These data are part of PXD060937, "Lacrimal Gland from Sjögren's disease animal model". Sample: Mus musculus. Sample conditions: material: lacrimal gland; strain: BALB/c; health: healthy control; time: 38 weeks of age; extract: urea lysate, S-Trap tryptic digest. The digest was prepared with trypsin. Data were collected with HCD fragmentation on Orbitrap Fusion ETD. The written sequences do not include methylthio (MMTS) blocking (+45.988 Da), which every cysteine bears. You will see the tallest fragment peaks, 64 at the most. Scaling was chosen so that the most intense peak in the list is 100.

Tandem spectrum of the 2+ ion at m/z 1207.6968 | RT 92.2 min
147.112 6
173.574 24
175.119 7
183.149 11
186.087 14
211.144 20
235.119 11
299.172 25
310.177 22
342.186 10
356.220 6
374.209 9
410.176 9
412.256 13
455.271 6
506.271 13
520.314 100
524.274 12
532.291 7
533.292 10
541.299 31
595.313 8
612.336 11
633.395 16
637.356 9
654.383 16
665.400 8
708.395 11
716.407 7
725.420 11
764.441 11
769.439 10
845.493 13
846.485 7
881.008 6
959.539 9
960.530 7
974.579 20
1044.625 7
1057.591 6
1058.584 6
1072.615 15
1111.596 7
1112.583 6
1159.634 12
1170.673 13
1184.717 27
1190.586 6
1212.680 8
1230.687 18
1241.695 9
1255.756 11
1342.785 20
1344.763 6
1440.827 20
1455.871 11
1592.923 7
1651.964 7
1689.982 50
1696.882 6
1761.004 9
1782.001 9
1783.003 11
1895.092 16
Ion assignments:
520.314,y4
1689.982,y15
541.299,b5
1184.717,y10
299.172,b3
310.177,y2
1440.827,b14
974.579,y8
1342.785,y12
211.144,PL internal
1230.687,b12
633.395,y5
1895.092,b18
654.383,b6
1072.615,b10
186.087,b2
412.256,b4
845.493,y15++
506.271,PHLSA internal
1159.634,b11
524.274,b5-NH3
764.441,y6
235.119,PH internal
1255.756,y11
1455.871,y13
725.420,b7
1783.003,b17 iso1
183.149,PL-CO internal
708.395,b7-NH3
769.439,b15++
342.186,PIM internal
959.539,b9
637.356,b6-NH3
1761.004,y16
374.209,PLY internal
1782.001,b17
1212.680,b12-H2O
1592.923,y14
1044.625,a10
455.271,LPIM internal
356.220,LLE internal
147.112,y1
881.008,y16++
Leading candidate: ANLLEIAPHLSAPLPIMLPLYK
Probability: 99%
Not ruled out: none found
Chemical formula: C115H188N26O28S | Monoisotopic mass: 2413.3807 Da | Mass error: -0.7 ppm | Intensity explained: 80% | Bonds covered: 18 of 21 | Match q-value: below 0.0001 | Organism: Mus musculus | Observed mass: 2413.379 Da | Order taken from the database: A1-N2, P13-L14, P19-L20